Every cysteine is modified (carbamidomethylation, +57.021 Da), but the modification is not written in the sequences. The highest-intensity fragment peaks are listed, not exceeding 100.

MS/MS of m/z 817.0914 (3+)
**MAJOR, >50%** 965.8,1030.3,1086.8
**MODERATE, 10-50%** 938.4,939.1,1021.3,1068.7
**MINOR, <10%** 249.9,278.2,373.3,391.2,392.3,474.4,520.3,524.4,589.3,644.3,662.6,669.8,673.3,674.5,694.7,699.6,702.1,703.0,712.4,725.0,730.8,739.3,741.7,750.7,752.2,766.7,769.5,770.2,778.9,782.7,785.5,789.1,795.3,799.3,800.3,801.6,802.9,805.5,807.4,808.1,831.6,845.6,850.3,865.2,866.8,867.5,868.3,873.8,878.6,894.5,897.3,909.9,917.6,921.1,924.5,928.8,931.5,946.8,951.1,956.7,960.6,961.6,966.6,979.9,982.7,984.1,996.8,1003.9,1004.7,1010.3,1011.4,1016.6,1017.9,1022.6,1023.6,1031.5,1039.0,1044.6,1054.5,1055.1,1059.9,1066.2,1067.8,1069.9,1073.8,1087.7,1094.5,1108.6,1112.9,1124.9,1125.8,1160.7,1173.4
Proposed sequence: NYIEPVSDQIIEDNLGGIFGKK (strong, 90%)
Calculated monoisotopic mass: 2448.2537 Da | Error: -0.5 ppm | Bond coverage: 4 of 21 | Protein's organism: Staphylococcus aureus | Measured neutral mass: 2448.252 Da | Residues whose order the peaks leave open: N1-Y2, P5-D8, Q9-K22
Peak assignments:
mz,ion
766.7,y14^2
965.8,y18^2
1030.3,y19^2
1086.8,y20^2
278.2,b2
391.2,b3
520.3,b4
1021.3,y19-H2O^2
392.3,b3+i

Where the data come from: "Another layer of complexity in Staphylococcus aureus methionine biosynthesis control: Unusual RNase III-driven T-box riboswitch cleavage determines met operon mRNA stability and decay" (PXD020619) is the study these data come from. Sample: Staphylococcus aureus subsp. aureus str. Newman. Protease used: trypsin. Fragmentation was carried out by CID. Expect fragment mass errors of up to 0.5 m/z.